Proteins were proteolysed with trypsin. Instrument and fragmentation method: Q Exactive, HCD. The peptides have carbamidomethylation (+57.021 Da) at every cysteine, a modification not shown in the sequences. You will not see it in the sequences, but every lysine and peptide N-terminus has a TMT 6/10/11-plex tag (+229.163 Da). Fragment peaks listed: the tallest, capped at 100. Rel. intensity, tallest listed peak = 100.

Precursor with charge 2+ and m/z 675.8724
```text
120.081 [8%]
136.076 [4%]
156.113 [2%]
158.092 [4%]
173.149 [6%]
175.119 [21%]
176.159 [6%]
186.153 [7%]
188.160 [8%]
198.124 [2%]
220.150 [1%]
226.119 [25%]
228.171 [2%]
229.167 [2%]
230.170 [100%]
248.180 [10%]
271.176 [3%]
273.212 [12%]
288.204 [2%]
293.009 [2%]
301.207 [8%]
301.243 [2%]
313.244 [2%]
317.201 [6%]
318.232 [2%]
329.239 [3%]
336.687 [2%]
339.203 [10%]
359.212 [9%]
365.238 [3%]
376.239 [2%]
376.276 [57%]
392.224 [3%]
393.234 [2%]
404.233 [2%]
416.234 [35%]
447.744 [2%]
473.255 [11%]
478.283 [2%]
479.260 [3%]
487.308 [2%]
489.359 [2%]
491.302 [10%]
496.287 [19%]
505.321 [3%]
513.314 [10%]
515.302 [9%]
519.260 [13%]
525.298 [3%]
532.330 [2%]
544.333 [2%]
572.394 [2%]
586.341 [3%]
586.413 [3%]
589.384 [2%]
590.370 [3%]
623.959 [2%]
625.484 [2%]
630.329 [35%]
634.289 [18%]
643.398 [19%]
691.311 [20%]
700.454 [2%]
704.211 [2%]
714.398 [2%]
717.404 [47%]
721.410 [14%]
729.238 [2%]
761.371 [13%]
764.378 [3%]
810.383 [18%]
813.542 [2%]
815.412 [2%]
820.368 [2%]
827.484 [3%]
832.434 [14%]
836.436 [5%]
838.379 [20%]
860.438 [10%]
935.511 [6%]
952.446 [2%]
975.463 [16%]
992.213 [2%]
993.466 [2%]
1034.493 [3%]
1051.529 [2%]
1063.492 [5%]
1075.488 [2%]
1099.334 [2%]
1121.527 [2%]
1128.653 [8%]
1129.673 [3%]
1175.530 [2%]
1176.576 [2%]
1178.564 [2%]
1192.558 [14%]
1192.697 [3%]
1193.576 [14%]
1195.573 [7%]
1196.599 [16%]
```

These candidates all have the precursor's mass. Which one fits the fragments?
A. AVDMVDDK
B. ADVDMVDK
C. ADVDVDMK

B, that is, ADVDMVDK. Matching the b and y ions to the spectrum gives 7 for A, 13 for B and 9 for C.

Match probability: 99%
Matched peaks: 376.276 y1 +K; 491.302 y2 +D; 590.370 y3 +V; 721.410 y4 +M; 836.436 y5 +D; 935.511 y6 +V; 301.207 b1 +A; 416.234 b2 +D; 515.302 b3 +V; 630.329 b4 +D; 761.371 b5 +M; 860.438 b6 +V; 975.463 b7 +D; 273.212 a1; 487.308 a3; 230.170 tag ion
Apparently also in the isolation window: SSDDGFPQIR, charge 2, m/z 675.85; its peaks: 175.119 y1; 288.204 y2; 404.233 b2; 513.314 y4; 519.260 b3; 634.289 b4; 691.311 b5; 717.404 y6; 832.434 y7; 838.379 b6; 1034.493 y9; 1063.492 b8; 1176.576 b9